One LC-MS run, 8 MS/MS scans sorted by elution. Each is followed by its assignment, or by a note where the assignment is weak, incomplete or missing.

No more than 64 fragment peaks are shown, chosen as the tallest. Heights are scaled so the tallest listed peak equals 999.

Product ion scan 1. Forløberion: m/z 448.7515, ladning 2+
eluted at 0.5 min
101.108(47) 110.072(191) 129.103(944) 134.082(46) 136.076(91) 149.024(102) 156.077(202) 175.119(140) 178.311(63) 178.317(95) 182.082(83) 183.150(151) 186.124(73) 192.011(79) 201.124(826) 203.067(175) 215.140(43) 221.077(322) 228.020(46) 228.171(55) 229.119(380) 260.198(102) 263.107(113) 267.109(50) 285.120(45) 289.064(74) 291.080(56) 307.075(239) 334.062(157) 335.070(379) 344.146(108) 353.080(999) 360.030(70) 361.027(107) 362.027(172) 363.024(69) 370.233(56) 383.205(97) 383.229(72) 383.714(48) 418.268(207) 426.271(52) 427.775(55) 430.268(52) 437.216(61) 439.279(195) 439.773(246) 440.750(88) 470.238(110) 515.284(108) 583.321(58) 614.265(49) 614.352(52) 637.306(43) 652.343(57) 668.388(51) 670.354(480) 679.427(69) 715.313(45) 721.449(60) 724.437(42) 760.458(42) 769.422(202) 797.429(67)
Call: VEDRHKL
Probability correct: 45%
Other contenders: -
Marked peaks:
- 101.108: K immonium
- 110.072: H immonium
- 201.124: a(2)
- 229.119: b(2)
- 260.198: y(2)
- 344.146: b(3)
- 383.205: b(6)^2+
- 637.306: b(5)
- 668.388: y(5)
- 797.429: y(6)

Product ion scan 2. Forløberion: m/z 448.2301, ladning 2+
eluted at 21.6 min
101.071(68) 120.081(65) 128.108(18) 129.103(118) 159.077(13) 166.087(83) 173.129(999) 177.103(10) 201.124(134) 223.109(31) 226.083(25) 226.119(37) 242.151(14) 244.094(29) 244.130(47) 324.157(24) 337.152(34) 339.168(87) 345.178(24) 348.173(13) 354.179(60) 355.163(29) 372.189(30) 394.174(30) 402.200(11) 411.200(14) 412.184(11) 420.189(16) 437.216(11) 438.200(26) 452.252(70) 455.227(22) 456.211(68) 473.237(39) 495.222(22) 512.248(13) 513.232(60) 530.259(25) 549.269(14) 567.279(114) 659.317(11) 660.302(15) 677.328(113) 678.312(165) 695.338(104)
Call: SLQDKTGF
Probability correct: 99%
Other contenders: -
Stretches of unproven order: S1-L2
Marked peaks:
- 101.071: Q immonium
- 120.081: F immonium
- 159.077: internal TG
- 166.087: y(1)
- 173.129: a(2)
- 201.124: b(2)
- 223.109: y(2)
- 242.151: internal LQ
- 244.094: internal QD
- 244.130: internal DK
- 324.157: y(3)
- 339.168: y(6)-H2O^2+
- 345.178: internal DKT
- 348.173: y(6)^2+
- 372.189: internal QDK
- 402.200: internal DKTG
- 452.252: y(4)
- 473.237: internal QDKT
- 549.269: y(5)-H2O
- 567.279: y(5)
- 677.328: y(6)-H2O
- 678.312: y(6)-NH3
- 695.338: y(6)

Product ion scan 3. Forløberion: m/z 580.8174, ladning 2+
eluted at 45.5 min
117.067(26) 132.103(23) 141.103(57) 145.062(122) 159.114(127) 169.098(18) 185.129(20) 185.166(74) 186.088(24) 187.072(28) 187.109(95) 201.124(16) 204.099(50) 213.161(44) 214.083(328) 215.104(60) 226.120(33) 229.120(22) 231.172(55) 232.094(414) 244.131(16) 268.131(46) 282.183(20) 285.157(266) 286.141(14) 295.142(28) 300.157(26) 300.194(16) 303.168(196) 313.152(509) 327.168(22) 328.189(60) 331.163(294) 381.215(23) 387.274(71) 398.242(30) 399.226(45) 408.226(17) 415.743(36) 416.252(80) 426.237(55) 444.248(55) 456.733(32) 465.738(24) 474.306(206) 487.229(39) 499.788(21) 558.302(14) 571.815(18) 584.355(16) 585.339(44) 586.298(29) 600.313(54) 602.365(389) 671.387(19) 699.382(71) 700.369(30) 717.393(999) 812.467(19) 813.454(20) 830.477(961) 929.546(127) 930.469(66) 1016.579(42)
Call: SGSVIDQSRVL
Probability correct: 99%
Other contenders: -
Stretches of unproven order: S1-G2
Marked peaks:
- 117.067: a(2)
- 132.103: y(1)
- 145.062: b(2)
- 159.114: internal SV-CO
- 169.098: internal SV-H2O
- 187.109: internal SV
- 201.124: internal ID-CO
- 204.099: a(3)
- 213.161: y(2)-H2O
- 214.083: b(3)-H2O
- 226.120: internal GSV-H2O
- 229.120: internal ID
- 231.172: y(2)
- 232.094: b(3)
- 244.131: internal GSV
- 282.183: internal SVI-H2O
- 300.194: internal SVI
- 303.168: a(4)
- 313.152: b(4)-H2O
- 328.189: internal VID
- 331.163: b(4)
- 387.274: y(3)
- 415.743: y(7)^2+
- 416.252: a(5)
- 426.237: b(5)-H2O
- 444.248: b(5)
- 456.733: b(9)-H2O^2+
- 465.738: b(9)^2+
- 474.306: y(4)
- 487.229: internal DQSR
- 499.788: y(9)-H2O^2+
- 571.815: parent-H2O^2+
- 584.355: y(5)-H2O
- 585.339: y(5)-NH3
- 602.365: y(5)
- 699.382: y(6)-H2O
- 700.369: y(6)-NH3
- 717.393: y(6)
- 812.467: y(7)-H2O
- 813.454: y(7)-NH3
- 830.477: y(7)
- 929.546: y(8)
- 930.469: b(9)
- 1016.579: y(9)

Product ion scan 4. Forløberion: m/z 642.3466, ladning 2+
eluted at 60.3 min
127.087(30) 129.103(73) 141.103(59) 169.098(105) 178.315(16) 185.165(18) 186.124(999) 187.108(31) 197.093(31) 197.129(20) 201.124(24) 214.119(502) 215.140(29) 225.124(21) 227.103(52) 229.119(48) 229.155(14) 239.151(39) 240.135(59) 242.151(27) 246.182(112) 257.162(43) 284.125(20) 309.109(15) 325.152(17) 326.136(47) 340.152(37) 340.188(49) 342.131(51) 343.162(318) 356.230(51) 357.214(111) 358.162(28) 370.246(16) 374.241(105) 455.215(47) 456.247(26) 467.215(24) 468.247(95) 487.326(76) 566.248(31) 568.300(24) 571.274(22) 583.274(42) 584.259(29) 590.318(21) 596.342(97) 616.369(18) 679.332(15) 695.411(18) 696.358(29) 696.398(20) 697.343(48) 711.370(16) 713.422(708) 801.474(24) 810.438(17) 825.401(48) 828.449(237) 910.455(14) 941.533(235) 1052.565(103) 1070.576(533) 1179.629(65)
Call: NVELDPEIQKV
Probability correct: 50%
Other contenders: NVEIDPEIQKV (50%)
Mass alone cannot separate the I and L versions.
Marked peaks for the first candidate:
- 186.124: a(2)
- 197.093: b(2)-NH3
- 201.124: internal VE-CO
- 214.119: b(2)
- 227.103: internal PE
- 229.119: internal VE
- 229.155: y(2)-NH3
- 242.151: internal IQ
- 246.182: y(2)
- 257.162: internal QK
- 325.152: b(3)-H2O
- 326.136: b(3)-NH3
- 340.152: internal ELD-H2O
- 340.188: internal PEI
- 342.131: internal DPE
- 343.162: b(3)
- 356.230: y(3)-H2O
- 357.214: y(6)^2+
- 358.162: internal ELD
- 370.246: internal IQK
- 374.241: y(3)
- 455.215: internal ELDP
- 456.247: b(4)
- 468.247: internal PEIQ
- 487.326: y(4)
- 571.274: b(5)
- 596.342: internal PEIQK
- 616.369: y(5)
- 695.411: y(6)-H2O
- 696.398: y(6)-NH3
- 713.422: y(6)
- 810.438: y(7)-H2O
- 828.449: y(7)
- 910.455: b(8)
- 941.533: y(8)
- 1052.565: y(9)-H2O
- 1070.576: y(9)

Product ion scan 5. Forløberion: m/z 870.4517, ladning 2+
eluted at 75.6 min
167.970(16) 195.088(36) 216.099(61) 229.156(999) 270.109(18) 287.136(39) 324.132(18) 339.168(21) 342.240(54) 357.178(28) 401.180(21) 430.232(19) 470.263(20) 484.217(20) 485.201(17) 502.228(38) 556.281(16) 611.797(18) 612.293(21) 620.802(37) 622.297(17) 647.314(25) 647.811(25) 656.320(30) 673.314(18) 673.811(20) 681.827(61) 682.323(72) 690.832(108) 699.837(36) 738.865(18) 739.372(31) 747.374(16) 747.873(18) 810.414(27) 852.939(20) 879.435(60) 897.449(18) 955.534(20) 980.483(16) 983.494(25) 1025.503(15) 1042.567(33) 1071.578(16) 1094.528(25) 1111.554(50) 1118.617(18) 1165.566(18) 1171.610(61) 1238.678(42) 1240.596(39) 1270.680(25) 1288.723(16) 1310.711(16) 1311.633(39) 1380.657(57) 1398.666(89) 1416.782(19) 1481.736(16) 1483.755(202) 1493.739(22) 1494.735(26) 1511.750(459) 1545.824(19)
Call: TNANTPDRLQQ(deam)ASLPL
Probability correct: 99%
Other contenders: -
Stretches of unproven order: T1-N2, P6-L9, P15-L16
Marked peaks:
- 216.099: b(2)
- 229.156: y(2)
- 270.109: b(3)-NH3
- 287.136: b(3)
- 342.240: y(3)
- 401.180: b(4)
- 484.217: b(5)-H2O
- 485.201: b(5)-NH3
- 502.228: b(5)
- 556.281: b(10)^2+
- 611.797: b(11)-H2O^2+
- 612.293: b(11)-NH3^2+
- 620.802: b(11)^2+
- 647.314: b(12)-H2O^2+
- 647.811: b(12)-NH3^2+
- 656.320: b(12)^2+
- 690.832: b(13)-H2O^2+
- 699.837: b(13)^2+
- 739.372: internal PDRLQQ(deam)
- 747.374: b(14)-H2O^2+
- 747.873: b(14)-NH3^2+
- 983.494: b(9)
- 1094.528: b(10)-NH3
- 1111.554: b(10)
- 1238.678: y(11)
- 1240.596: b(11)
- 1311.633: b(12)
- 1380.657: b(13)-H2O
- 1398.666: b(13)
- 1483.755: a(14)
- 1493.739: b(14)-H2O
- 1494.735: b(14)-NH3
- 1511.750: b(14)

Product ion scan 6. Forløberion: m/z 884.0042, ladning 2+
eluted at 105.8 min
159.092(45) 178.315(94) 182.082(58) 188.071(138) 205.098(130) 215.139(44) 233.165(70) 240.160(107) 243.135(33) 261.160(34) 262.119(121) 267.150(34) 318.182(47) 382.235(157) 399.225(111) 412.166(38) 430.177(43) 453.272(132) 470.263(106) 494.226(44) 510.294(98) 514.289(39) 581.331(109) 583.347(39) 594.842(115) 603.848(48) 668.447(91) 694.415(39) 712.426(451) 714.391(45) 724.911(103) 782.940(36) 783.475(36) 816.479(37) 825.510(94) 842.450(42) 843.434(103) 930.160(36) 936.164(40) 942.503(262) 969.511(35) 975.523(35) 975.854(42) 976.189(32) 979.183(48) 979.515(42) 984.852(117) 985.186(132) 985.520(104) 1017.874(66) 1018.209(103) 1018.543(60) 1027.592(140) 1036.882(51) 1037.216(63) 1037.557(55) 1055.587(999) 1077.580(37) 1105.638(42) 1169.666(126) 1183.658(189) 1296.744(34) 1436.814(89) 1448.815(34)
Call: HVKSLPTQTITIELW at M+1
Probability correct: 65%
Other contenders: -
Marked peaks:
- 159.092: W immonium
- 205.098: y(1)
- 318.182: y(2)
- 594.842: b(11)-H2O^2+
- 603.848: b(11)^2+
- 724.911: b(13)^2+
- 975.523: b(9)-NH3
- 1105.638: b(10)
- 1448.815: b(13)

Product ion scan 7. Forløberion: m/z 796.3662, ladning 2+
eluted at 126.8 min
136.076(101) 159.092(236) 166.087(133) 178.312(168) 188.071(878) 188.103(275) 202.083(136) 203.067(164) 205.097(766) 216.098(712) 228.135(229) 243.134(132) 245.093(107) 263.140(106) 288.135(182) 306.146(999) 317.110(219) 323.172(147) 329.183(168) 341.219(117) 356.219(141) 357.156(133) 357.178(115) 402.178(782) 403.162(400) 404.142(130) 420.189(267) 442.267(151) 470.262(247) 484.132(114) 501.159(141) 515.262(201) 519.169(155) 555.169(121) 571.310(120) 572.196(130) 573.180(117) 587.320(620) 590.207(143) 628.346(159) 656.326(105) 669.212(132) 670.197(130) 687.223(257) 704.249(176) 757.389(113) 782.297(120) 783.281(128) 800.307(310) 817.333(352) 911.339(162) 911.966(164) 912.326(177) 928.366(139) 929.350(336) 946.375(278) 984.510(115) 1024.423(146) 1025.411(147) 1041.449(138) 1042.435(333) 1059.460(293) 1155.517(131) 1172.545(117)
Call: SNN(deam)SDANLELINTW
Probability correct: 55%
Other contenders: SN(deam)NSDANLELINTW (40%)
Localization is not certain.
Marked peaks for the first candidate:
- 159.092: W immonium
- 188.103: internal NT-CO
- 202.083: b(2)
- 203.067: internal N(deam)S
- 205.097: y(1)
- 216.098: internal NT
- 228.135: internal NL
- 243.134: internal LE
- 288.135: y(2)-H2O
- 306.146: y(2)
- 317.110: b(3)
- 329.183: internal INT
- 341.219: internal LIN
- 356.219: internal LEL
- 357.178: internal NLE
- 402.178: y(3)-H2O
- 403.162: y(3)-NH3
- 404.142: b(4)
- 420.189: y(3)
- 442.267: internal LINT
- 470.262: internal NLEL
- 501.159: b(5)-H2O
- 515.262: y(4)-H2O
- 519.169: b(5)
- 572.196: b(6)-H2O
- 573.180: b(6)-NH3
- 590.207: b(6)
- 628.346: y(5)-H2O
- 687.223: b(7)-NH3
- 704.249: b(7)
- 757.389: y(6)-H2O
- 800.307: b(8)-NH3
- 817.333: b(8)
- 928.366: b(9)-H2O
- 929.350: b(9)-NH3
- 946.375: b(9)
- 984.510: y(8)-H2O
- 1041.449: b(10)-H2O
- 1042.435: b(10)-NH3
- 1059.460: b(10)
- 1155.517: b(11)-NH3
- 1172.545: b(11)

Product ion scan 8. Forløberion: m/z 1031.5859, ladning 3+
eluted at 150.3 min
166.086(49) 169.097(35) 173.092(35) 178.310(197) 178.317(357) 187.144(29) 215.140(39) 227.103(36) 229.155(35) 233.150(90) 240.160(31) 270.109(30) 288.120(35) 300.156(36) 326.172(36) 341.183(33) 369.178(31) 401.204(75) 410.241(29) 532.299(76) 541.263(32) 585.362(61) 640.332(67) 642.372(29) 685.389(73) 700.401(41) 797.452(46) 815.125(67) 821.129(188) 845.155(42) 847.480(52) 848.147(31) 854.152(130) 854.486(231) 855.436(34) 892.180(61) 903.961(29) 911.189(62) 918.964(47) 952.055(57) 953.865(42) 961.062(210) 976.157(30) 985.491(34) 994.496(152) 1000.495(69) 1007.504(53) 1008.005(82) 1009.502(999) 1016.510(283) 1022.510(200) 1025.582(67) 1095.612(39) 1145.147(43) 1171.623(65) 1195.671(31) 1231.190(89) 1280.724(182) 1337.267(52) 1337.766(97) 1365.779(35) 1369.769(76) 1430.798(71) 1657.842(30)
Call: RTTVEIKIIEGEPNLKVPGN(deam)VTAVLGETL at M+1
Probability correct: 90%
Other contenders: -
Stretches of unproven order: R1-I6, K7-E12, P13-L15, K16-V17, P18-N20, T28-L29
Marked peaks:
- 215.140: y(2)-H2O
- 233.150: y(2)
- 270.109: internal PGN(deam)
- 288.120: internal GET
- 300.156: internal IEG
- 369.178: internal VPGN(deam)
- 401.204: y(4)-H2O
- 532.299: y(5)
- 541.263: internal PGN(deam)VTA
- 685.389: b(12)^2+
- 700.401: b(6)
- 847.480: b(15)^2+
- 952.055: b(17)-H2O^2+
- 961.062: b(17)^2+
- 1025.582: parent-NH3^3+
- 1095.612: b(20)^2+
- 1145.147: b(21)^2+
- 1171.623: y(12)
- 1195.671: b(22)^2+
- 1231.190: b(23)^2+
- 1280.724: b(24)^2+
- 1337.267: b(25)^2+
- 1337.766: b(25)^2+ isotope
- 1365.779: b(26)^2+
- 1369.769: b(12)

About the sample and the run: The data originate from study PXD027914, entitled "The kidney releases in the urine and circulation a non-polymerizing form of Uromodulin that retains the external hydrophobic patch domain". The sample was taken from Homo sapiens. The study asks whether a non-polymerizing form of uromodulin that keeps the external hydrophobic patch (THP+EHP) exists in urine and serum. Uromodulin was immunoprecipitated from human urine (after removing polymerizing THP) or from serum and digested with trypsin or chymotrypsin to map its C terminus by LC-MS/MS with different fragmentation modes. The sample: method: Orbitrap Fusion Lumos, chymotrypsin digest, EThcD. Digestion of the proteins employed chymotrypsin. The experiment used HCD for fragmentation.